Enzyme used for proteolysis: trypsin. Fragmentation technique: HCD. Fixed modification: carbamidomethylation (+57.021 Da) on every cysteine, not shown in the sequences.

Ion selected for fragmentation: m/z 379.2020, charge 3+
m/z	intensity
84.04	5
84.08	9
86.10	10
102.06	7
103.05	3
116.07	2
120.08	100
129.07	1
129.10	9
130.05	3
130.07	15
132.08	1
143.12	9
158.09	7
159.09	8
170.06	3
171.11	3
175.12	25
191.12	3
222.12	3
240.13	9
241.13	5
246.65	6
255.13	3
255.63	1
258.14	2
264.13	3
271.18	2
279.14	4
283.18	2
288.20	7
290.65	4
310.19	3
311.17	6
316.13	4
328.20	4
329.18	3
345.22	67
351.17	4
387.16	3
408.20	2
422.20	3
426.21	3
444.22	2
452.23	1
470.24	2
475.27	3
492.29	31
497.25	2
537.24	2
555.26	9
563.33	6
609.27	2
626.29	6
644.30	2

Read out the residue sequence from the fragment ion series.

For precursor m/z 379.2020 and charge 3+: neutral mass 1134.584 Da.

y series read C-terminus first; origin at water plus a proton (19.018):
y1 175.12: +156.10 = R
y2 288.20: +113.08 = L/I
y3 345.22: +57.02 = G
y4 492.29: +147.07 = F
y5 563.33: +71.04 = A
Step from the last y ion to MH+: 572.26 = a gap, not read here

b ladder as read from the N-terminus, with a proton (1.007) as the base:
b2 258.14: +257.13 = possibly A + W, or E + K, or R + T
b3 444.22: +186.08 = W
b5 644.30: +200.08 = possibly A + E

b 444.22 plus y 563.33 differs from the neutral mass plus two protons by 129.05 = E

Together the steps give [gap 257.13]WEAFGLR, with each open stretch written as its mass. Mass does not tell L from I, so L stands for either.

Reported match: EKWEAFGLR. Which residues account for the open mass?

- EK: calculated 257.138, observed 257.13
Calculated mass 1134.582 Da; observed 1134.584 Da.

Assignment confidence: almost certain, 99%
Assigned peaks: y1 = 175.12, y2 = 288.20, y3 = 345.22, y4 = 492.29, y4^2+ = 246.65, y5 = 563.33, b2 = 258.14, b3 = 444.22, b5 = 644.30, y1-17 = 158.09, y2-17 = 271.18, y3-17 = 328.20, y4-17 = 475.27, b2-18 = 240.13, b4-18 = 555.26, b5-18 = 626.29, a1 = 102.06, internal-GL-28 = 143.12, internal-GL = 171.11, internal-WE = 316.13, imm E-18 = 84.04, imm K-17 = 84.08, imm L/I = 86.10, imm F = 120.08, imm W = 159.09